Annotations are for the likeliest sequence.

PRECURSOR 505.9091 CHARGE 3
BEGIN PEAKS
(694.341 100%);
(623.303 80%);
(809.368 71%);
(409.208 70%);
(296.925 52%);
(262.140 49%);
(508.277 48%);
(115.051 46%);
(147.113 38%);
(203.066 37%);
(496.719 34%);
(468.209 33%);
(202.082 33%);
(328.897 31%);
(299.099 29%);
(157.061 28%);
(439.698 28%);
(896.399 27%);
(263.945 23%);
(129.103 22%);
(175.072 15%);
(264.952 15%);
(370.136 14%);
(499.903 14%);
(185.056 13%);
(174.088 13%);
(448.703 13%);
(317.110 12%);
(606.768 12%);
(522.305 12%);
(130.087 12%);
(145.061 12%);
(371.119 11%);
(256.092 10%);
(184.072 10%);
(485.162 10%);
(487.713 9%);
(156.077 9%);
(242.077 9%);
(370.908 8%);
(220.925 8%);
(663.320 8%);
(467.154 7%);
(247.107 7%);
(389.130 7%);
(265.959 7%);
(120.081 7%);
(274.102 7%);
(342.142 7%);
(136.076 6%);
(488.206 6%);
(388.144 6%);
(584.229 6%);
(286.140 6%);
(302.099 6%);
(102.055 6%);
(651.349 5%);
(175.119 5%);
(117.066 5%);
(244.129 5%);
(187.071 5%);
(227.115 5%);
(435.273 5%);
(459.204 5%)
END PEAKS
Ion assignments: imm. E 102.055, imm. F 120.081, imm. Y 136.076, y1 175.119, y3 435.273, y8-NH3 2+ 496.719, precursor-H2O 3+ 499.903, y4 522.305, y5 651.349
Sequences that fit:
1. QYSKDQDESFIR [very likely]
Mods: none
Chemical formula: C65H98N18O24
Monoisotopic mass: 1514.7001 Da
Precursor mass error: +3.5 ppm
Explained intensity: 7%
Bond coverage: 4 of 11

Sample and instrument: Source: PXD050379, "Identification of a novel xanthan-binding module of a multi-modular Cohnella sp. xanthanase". Taxonomy: Cohnella sp. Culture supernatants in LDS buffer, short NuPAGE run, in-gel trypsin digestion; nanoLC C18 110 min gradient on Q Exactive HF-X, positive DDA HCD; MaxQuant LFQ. The sample: strain: 56 VKM B-36720; genome: JAZDQE000000000; material: culture supernatant (secretome); extract: in-gel tryptic digest. Protein cleavage by trypsin. Note that fragmentation was by HCD.